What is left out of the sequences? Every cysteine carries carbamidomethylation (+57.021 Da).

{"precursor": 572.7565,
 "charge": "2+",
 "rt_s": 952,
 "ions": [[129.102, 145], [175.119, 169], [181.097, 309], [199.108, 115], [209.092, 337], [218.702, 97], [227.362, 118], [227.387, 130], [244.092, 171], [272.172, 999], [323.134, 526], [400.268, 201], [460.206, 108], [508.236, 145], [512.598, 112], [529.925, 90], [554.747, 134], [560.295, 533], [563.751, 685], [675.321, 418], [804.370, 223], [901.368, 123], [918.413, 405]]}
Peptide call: EPNEDCKPR (99%)
Formula: C45H73N15O18S
Precursor mass error: +0.5 ppm
Matched intensity: 78%
Cleavages seen: 8 of 8
From protein: Catenin delta-1 (CTNND1, O60716)
Residues: 511-519
Species: Homo sapiens
Order not shown by the fragments: none
Identified fragments:
175.119 → y1
199.108 → a2
209.092 → b2-H2O
244.092 → int NE
272.172 → y2
323.134 → b3-H2O
400.268 → y3
508.236 → y8²⁺
560.295 → y4
563.751 → parent-H2O²⁺
675.321 → y5
804.370 → y6
918.413 → y7

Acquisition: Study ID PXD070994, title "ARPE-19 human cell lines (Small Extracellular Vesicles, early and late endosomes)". The sample was obtained from Homo sapiens. Sample details: strain: ARPE-19; material: late endosomes; genotype: wild type. Digestion protease: trypsin. Instrument | Q Exactive HF.